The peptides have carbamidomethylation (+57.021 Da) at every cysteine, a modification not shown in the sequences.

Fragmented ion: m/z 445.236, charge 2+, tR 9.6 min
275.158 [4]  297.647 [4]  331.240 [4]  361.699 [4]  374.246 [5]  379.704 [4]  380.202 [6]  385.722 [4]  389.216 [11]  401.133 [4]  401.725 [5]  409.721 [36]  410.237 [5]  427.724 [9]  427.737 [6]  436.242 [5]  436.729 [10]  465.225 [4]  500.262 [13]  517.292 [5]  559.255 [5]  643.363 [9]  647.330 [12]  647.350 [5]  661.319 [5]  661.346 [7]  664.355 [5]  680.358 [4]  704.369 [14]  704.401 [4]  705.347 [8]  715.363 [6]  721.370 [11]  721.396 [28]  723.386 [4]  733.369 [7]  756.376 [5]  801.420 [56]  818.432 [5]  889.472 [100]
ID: APGFGERR
How sure: 99%
Other possibilities: nothing close
Mods: none
Observed mass: 888.457 Da
What each peak is: y7(2+) 409.72; precursor-NH3(2+) 436.73; y4-NH3 500.26; y4 517.29; b6 559.26; y5-NH3 647.33; y5 664.36; b7 715.36; y6 721.37; y7-NH3 801.42; y7 818.43; precursor 889.47

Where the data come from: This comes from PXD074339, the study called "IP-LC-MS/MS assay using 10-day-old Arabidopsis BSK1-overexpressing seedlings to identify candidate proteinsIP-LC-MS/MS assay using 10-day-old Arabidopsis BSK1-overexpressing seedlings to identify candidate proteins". The sample material stems from Arabidopsis thaliana. Experimental condition: material: seedlings; time: 10 days; extract: anti-GFP immunoprecipitation. Digest: trypsin. Fragment spectra were generated by CID and measured on timsTOF Pro.